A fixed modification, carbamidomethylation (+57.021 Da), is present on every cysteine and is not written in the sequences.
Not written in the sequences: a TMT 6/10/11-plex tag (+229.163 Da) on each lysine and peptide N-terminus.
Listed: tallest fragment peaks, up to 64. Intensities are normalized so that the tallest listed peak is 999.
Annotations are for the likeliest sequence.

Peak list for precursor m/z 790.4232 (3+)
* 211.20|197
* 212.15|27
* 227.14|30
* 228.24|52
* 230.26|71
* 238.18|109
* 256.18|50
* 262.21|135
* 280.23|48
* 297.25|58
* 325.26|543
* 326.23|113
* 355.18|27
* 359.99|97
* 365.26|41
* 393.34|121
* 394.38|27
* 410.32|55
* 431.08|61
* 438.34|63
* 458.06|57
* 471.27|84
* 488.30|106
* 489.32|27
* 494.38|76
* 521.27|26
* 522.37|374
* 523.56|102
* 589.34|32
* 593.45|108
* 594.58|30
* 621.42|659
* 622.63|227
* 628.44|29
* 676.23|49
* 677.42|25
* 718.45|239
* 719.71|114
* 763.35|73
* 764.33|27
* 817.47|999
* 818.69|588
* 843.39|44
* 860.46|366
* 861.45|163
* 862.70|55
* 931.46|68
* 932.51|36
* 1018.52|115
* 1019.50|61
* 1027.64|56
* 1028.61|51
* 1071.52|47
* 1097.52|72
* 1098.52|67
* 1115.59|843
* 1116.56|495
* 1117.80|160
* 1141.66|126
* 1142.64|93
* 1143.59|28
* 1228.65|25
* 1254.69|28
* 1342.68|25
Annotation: y2 at 262.21 | y4 at 488.30 | y5 at 589.34 | y7 at 763.35 | y8 at 860.46 | y9 at 931.46 | y10 at 1018.52 | y11 at 1115.59 | y12 at 1228.65 | y13 at 1342.68 | b1 at 393.34 | b2 at 522.37 | b3 at 621.42 | b4 at 718.45 | b4^2 at 359.99 | b5 at 817.47 | b7 at 1027.64 | b8 at 1141.66 | b9 at 1254.69 | y4-NH3 at 471.27 | y8-NH3 at 843.39 | y11-H2O at 1097.52 | a1 at 365.26 | a2 at 494.38 | a3 at 593.45 | y14-H2O^2 or b11^2 at 719.71 | b1+i at 394.38 | y4+i at 489.32 | b2+i at 523.56 | y7+i at 764.33 | y8+i at 861.45 | y10+i at 1019.50 | y11+i at 1116.56 | b8+i at 1142.64
Possible peptides:
1. YEVPVPLNIPSAPSSTPESR (confidence 0.99)
Chemical formula: C103[13C]4H170N25[15N]O34
Calculated mass: 2368.2477 Da
Intensity explained: 67%
Cleavages seen: 15 of 19
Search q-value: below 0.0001
Organism: Mus musculus
Neutral mass: 2368.248 Da

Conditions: Source organism: Mus musculus. Proteins were cut into peptides with trypsin. MS instrument: Orbitrap Eclipse. Fragments were measured at unit resolution, so match them within 0.5 m/z.